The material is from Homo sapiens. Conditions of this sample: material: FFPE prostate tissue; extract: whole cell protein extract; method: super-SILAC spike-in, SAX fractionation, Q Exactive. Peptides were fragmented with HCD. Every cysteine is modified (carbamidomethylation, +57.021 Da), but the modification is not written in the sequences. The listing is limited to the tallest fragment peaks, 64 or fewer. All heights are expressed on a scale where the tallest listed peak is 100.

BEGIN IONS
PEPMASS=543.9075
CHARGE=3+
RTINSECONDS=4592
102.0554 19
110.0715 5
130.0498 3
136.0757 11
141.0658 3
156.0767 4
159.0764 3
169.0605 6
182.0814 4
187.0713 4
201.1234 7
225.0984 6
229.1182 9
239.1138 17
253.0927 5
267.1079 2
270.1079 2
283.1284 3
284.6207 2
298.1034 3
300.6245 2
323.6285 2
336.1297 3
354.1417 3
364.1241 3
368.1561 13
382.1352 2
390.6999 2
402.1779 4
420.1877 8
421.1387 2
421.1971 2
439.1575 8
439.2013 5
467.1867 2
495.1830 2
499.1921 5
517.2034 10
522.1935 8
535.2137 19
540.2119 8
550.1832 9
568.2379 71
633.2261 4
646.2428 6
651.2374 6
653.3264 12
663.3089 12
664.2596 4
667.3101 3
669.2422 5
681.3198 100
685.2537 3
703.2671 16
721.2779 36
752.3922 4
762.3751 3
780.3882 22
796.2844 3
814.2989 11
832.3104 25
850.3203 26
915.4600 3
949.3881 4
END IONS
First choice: THEAEIVEGEN[+0.9840]HTY (99%)
PTMs: deamidation on N11 | Formula: C69H100N18O28 | Backbone bonds with an ion: 11 of 13 | Protein: Filamin-A (FLNA, P21333) | Residues the ladder does not order: T1-H2, A4-E5
Marked peaks: y1 (182.0814), y2 (283.1284), y3 (420.1877), y4 (535.2137), y5 (664.2596), y6 (721.2779), y7 (850.3203), y8 (949.3881), b2 (239.1138), b3 (368.1561), b5 (568.2379), b5^2 (284.6207), b6 (681.3198), b7 (780.3882), b7^2 (390.6999), y3-H2O (402.1779), y4-H2O (517.2034), y5-H2O (646.2428), y5-H2O^2 (323.6285), y6-H2O (703.2671), y7-H2O (832.3104), b6-H2O (663.3089), b7-H2O (762.3751), a6 (653.3264), a7 (752.3922), int. EG-CO (159.0764), int. EG-H2O (169.0605), int. EG (187.0713), int. VE-CO (201.1234), int. N[+0.9840]H-CO (225.0984), int. VE (229.1182), int. N[+0.9840]H (253.0927), int. HE (267.1079), int. N[+0.9840]HT-H2O (336.1297), int. N[+0.9840]HT (354.1417), int. EN[+0.9840]H-H2O (364.1241), int. EN[+0.9840]H (382.1352), int. GEN[+0.9840]H (439.1575), int. HEAE (467.1867), Imm-E (102.0554), Imm-H (110.0715), Imm-Y (136.0757)